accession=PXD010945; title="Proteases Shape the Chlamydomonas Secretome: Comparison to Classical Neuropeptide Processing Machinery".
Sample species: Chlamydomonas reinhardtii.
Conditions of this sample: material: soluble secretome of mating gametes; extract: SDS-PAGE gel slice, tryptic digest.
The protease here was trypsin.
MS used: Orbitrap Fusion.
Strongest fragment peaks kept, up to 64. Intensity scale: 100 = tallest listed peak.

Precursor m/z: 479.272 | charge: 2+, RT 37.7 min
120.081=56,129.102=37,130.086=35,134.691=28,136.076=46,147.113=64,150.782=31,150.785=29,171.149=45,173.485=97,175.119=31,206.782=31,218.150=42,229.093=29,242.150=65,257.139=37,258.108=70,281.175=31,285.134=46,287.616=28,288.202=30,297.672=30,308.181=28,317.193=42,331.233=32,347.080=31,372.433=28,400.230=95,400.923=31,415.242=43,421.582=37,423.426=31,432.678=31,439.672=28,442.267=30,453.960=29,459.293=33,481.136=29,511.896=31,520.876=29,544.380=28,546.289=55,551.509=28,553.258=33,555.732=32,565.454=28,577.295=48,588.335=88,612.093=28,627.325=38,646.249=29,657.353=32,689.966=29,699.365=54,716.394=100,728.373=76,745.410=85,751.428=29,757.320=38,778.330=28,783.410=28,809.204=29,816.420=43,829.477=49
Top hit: GALQEQIAK (99%)
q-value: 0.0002
From protein: WW domain-containing protein (CHLRE_06g278234v5, A0A2K3DP80)
Organism: Chlamydomonas reinhardtii
Precursor neutral mass: 956.529 Da
Matched peaks: 147.113 is y1, 218.150 is y2, 331.233 is y3, 459.293 is y4, 588.335 is y5, 716.394 is y6, 829.477 is y7, 415.242 is y7++, 242.150 is b3, 129.102 is y1-H2O, 130.086 is y1-NH3, 442.267 is y4-NH3, 699.365 is y6-NH3